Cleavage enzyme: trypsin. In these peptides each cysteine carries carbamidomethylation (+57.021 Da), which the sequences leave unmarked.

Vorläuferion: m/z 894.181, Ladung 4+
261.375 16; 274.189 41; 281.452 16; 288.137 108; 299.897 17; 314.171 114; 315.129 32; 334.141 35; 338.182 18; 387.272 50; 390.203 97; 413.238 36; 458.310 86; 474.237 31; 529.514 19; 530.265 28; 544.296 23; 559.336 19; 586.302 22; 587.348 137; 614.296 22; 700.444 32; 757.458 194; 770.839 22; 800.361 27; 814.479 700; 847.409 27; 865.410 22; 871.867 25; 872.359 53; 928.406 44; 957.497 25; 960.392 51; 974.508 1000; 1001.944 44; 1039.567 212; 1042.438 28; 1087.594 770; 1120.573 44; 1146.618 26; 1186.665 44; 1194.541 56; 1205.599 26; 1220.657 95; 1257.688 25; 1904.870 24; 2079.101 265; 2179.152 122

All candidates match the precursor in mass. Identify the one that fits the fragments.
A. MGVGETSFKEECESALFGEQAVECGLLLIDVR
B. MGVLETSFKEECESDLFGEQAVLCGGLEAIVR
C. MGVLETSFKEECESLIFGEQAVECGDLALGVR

MGVLETSFKEECESDLFGEQAVLCGGLEAIVR, labeled B.

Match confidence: 99%
Peak identities: 274.189 is y2, 387.272 is y3, 458.310 is y4, 587.348 is y5, 700.444 is y6, 757.458 is y7, 814.479 is y8, 974.508 is y9, 1087.594 is y10, 544.296 is y10++, 1186.665 is y11, 1257.688 is y12, 288.137 is b3, 530.265 is b5, 865.410 is b8, 770.839 is b13++, 871.867 is b15++, 928.406 is b16++, 1001.944 is b17++, 847.409 is b8-H2O, 314.171 is internal LEA, 315.129 is internal GEQ, 334.141 is internal FGE, 413.238 is internal EAIV